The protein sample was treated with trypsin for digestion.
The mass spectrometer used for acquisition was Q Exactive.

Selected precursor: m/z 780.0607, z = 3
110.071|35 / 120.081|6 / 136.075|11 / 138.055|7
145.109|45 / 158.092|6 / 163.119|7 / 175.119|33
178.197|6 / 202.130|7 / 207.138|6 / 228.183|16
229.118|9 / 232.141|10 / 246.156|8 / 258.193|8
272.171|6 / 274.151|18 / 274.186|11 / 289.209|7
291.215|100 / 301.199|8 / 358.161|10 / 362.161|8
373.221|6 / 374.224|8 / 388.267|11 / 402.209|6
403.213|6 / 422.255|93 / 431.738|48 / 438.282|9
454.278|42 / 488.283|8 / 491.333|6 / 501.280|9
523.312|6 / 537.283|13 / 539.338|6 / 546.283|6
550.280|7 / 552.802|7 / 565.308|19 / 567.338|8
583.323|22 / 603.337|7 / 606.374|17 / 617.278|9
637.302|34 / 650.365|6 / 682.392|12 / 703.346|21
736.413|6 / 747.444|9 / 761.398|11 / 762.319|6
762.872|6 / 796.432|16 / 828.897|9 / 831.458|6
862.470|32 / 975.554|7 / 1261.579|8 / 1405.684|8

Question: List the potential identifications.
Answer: [+144.1021]-GC[+57.0215]LK[+144.1021]DIEEGDHNVEYK[+144.1021]
Confidence: confident, 99%
Could also be: none in contention

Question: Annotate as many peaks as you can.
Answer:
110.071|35 H immonium / 120.081|6 unknown / 136.075|11 Y immonium / 138.055|7 unknown
145.109|45 tag ion / 158.092|6 unknown / 163.119|7 unknown / 175.119|33 unknown
178.197|6 unknown / 202.130|7 b1 / 207.138|6 unknown / 228.183|16 unknown
229.118|9 internal DI / 232.141|10 unknown / 246.156|8 unknown / 258.193|8 unknown
272.171|6 unknown / 274.151|18 unknown / 274.186|11 y1-NH3 / 289.209|7 unknown
291.215|100 y1 / 301.199|8 unknown / 358.161|10 internal DIE / 362.161|8 b2
373.221|6 unknown / 374.224|8 b4²⁺ / 388.267|11 unknown / 402.209|6 unknown
403.213|6 unknown / 422.255|93 unknown / 431.738|48 b5²⁺ / 438.282|9 unknown
454.278|42 y2 / 488.283|8 b6²⁺ / 491.333|6 unknown / 501.280|9 unknown
523.312|6 unknown / 537.283|13 unknown / 539.338|6 unknown / 546.283|6 unknown
550.280|7 unknown / 552.802|7 b7²⁺ / 565.308|19 y3-H2O / 567.338|8 unknown
583.323|22 y3 / 603.337|7 unknown / 606.374|17 unknown / 617.278|9 unknown
637.302|34 unknown / 650.365|6 unknown / 682.392|12 y4 / 703.346|21 b10²⁺
736.413|6 unknown / 747.444|9 b4 / 761.398|11 unknown / 762.319|6 unknown
762.872|6 b11-H2O²⁺ / 796.432|16 y5 / 828.897|9 b12²⁺ / 831.458|6 unknown
862.470|32 b5 / 975.554|7 b6 / 1261.579|8 unknown / 1405.684|8 b10

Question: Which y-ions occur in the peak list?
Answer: y1, y2, y3, y4 and y5.

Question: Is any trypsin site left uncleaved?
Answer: 1 missed: after K4.